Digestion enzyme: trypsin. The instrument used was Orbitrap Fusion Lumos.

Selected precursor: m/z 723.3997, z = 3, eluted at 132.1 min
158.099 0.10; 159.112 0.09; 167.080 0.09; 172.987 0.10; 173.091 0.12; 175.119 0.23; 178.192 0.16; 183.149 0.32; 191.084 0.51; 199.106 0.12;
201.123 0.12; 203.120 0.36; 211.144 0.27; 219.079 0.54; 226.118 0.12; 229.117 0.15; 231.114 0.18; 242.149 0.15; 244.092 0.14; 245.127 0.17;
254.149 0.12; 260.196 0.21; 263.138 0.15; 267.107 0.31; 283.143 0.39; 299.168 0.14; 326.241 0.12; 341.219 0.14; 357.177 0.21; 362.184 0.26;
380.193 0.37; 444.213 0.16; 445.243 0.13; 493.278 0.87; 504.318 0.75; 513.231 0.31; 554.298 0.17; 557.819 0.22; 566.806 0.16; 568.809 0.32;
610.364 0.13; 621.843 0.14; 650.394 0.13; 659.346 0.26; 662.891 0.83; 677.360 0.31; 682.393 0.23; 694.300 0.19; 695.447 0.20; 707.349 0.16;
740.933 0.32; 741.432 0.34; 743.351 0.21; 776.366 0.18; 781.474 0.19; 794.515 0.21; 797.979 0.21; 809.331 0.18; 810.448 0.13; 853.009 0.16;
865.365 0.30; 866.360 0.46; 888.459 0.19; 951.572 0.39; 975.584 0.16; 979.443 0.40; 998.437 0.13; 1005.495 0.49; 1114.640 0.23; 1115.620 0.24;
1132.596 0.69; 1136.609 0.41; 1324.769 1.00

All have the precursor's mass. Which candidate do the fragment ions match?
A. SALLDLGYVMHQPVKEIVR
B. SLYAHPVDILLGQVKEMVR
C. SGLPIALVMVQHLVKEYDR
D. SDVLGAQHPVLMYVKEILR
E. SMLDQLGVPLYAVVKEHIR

Chosen: E (SMLDQLGVPLYAVVKEHIR). How many b and y ions match? 1 for A, 4 for B, 1 for C, 1 for D and 11 for E.

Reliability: firm, 99%
Fragment annotation:
ion	m/z
y1	175.119
y4	554.298
y5	682.393
y6	781.474
y8	951.572
y9	1114.640
y9 2+	557.819
y11	1324.769
y11 2+	662.891
y13 2+	740.933
b2	219.079
a2	191.084
internal GVP	254.149
internal QLG	299.168
internal LDQ	357.177
internal EHI-H2O	362.184
internal EHI	380.193
internal PLYA	445.243
y13 2+ iso1	741.432